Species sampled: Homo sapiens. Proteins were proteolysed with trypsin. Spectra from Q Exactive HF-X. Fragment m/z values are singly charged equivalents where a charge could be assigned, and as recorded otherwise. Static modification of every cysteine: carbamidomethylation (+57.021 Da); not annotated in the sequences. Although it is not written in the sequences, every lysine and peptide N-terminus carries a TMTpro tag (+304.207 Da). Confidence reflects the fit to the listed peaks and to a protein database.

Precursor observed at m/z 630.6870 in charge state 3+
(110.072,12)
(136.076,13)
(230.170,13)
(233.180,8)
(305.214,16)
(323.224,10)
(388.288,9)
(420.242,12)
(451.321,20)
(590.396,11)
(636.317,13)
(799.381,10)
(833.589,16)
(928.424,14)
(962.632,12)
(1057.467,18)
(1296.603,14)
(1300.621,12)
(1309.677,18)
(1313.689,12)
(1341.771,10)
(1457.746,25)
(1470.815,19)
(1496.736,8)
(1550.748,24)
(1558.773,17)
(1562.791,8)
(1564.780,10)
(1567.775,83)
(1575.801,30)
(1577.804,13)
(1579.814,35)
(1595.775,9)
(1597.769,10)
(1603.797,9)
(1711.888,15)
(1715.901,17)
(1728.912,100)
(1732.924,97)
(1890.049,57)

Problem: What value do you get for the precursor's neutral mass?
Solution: 1889.039 Da. Working: subtract the proton mass 1.00728 from the m/z, then multiply by 3.

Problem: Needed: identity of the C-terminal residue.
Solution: Lysine, K.

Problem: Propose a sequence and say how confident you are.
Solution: DESYEELLRK - confident

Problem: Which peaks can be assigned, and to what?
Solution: y1 451.321 | y4 833.589 | y5 962.632 | y8 1341.771 | y9 1470.815 | b1 420.242 | b3 636.317 | b4 799.381 | b5 928.424 | b6 1057.467 | y2-17 590.396 | precursor 1890.049 | imm. Y 136.076 | cleaved tag 305.214

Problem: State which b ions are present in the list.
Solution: b1, b3, b4, b5 and b6.

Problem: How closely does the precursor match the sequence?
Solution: m/z (calc) = 630.6870; error = 0.0 ppm.

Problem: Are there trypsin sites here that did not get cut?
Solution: No cut occurred after R9, so the count is 1.